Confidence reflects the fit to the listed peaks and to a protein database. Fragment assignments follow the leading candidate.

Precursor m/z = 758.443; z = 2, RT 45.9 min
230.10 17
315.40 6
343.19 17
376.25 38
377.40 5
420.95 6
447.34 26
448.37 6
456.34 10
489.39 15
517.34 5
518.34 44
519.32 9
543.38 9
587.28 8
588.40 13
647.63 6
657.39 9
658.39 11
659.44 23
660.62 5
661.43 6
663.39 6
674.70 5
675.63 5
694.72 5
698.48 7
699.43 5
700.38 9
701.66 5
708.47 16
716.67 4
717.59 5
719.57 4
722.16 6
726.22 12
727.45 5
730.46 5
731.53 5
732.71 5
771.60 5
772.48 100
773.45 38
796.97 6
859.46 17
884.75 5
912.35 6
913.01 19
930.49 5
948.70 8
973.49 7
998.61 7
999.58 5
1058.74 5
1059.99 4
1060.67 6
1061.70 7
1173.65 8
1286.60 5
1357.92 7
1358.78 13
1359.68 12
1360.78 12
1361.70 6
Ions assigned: 376.25 -> y1; 447.34 -> y2; 518.34 -> y3; 859.46 -> y6; 973.49 -> y7; 1060.67 -> y8; 1173.65 -> y9; 587.28 -> y9++; 343.19 -> b1; 456.34 -> b2; 543.38 -> b3; 657.39 -> b4; 772.48 -> b5; 998.61 -> b7; 377.40 -> y1 isotope; 448.37 -> y2 isotope; 519.32 -> y3 isotope; 773.45 -> b5 isotope
Best match: [TMT6plex]-LLSNDPEAAK[TMT6plex] (confidence 99%)
Modified residues: a TMT 6/10/11-plex tag on the N-terminus and a TMT 6/10/11-plex tag on K10 | Molecular formula: C61[13C]8H116N14[15N]2O21 | Theoretical neutral mass: 1514.8710 Da | Explained intensity: 50% | Cleavages seen: 8 of 9 | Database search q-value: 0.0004 | Protein: Beta-adaptin appendage C-terminal subdomain domain-containing protein (PECAL_3P09450, A0A8J2SIB4) | Location: 576-585 | Species: Pelagomonas calceolata | Neutral mass: 1514.871 Da | Stretches of unproven order: P6-E7

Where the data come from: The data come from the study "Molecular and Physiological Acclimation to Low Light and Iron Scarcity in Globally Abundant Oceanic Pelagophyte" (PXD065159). Organism of origin: Pelagomonas calceolata. Recorded for this sample: strain: CCMP1756; material: cells; medium: Aquil synthetic seawater; mixed conditions: iron replete, deplete and resupply at high and low light, day and night, plus pooled reference; fraction: 9. Enzymatic digestion was performed using trypsin. Fragmentation was carried out by CID, with LTQ Orbitrap Velos as the instrument. Fragment tolerance: 0.5 m/z.